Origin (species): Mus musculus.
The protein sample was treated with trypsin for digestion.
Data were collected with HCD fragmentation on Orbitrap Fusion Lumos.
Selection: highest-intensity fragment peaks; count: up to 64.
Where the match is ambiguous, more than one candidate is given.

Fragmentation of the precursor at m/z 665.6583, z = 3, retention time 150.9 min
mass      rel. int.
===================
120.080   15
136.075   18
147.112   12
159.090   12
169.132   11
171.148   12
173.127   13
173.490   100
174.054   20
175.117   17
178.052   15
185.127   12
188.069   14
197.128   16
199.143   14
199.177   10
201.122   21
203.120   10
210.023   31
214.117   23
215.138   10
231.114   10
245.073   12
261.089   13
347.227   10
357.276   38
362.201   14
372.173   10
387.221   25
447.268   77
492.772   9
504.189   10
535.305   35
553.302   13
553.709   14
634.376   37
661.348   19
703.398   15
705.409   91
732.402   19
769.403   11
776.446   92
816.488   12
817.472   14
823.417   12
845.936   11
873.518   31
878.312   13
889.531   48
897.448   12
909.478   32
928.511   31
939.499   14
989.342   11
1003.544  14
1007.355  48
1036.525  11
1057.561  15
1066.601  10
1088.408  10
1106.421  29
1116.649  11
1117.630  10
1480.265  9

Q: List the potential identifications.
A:
* MESEQSADEVLAAVSTSLK (prob. 99%)

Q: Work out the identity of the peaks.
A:
776.446	y8
705.409	y7
889.531	y9
1007.355	b9
634.376	y6
535.305	y5
1106.421	b10
261.089	b2
878.312	b8
147.112	y1
989.342	b9-H2O
1117.630	y11
1088.408	b10-H2O
347.227	y3